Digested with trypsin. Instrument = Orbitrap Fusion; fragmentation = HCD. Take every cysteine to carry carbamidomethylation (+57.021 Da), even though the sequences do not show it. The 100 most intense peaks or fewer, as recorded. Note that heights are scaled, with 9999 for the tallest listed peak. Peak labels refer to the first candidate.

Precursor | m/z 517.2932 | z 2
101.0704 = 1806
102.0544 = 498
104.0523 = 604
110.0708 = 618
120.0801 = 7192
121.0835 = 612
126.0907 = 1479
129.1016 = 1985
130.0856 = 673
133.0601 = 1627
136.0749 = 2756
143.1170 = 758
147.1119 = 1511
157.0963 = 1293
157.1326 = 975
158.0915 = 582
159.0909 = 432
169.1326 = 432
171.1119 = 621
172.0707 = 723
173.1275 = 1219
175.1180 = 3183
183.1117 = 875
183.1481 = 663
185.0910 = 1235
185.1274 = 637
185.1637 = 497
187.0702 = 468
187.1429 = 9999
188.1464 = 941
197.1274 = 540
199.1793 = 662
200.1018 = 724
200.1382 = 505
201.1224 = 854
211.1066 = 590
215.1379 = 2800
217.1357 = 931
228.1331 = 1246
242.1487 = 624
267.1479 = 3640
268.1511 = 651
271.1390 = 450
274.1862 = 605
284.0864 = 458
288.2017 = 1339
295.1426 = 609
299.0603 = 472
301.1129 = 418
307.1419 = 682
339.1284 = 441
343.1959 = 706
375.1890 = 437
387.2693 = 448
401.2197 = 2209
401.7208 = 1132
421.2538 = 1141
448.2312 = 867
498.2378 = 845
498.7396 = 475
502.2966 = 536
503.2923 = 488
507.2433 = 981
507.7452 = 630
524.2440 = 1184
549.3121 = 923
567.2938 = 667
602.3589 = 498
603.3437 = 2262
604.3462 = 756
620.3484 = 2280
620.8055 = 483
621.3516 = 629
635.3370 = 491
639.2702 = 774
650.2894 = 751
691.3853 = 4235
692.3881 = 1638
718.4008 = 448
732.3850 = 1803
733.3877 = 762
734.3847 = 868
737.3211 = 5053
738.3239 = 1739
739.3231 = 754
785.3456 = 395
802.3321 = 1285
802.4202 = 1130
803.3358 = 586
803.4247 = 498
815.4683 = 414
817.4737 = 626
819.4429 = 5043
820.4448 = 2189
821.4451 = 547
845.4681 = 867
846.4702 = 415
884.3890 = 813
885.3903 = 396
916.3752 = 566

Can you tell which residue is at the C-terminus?
The residue is arginine (R).

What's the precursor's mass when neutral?
1032.572 Da, where the mass equals 2 times (m/z − 1.00728).

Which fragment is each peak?
101.0704: imm. Q
120.0801: imm. F
121.0835: imm. F M+1
158.0915: y1-NH3
175.1180: y1
187.1429: a2
188.1464: a2 M+1
197.1274: b2-H2O
215.1379: b2
271.1390: int. QAA
274.1862: y2
343.1959: b3
421.2538: y3
549.3121: y4
620.3484: y5
621.3516: y5 M+1
691.3853: y6
692.3881: y6 M+1
802.4202: y7-NH3
803.4247: y7-NH3 M+1
819.4429: y7
820.4448: y7 M+1
821.4451: y7 M+2

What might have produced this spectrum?
TLQAAQFVR
Match probability: 0.99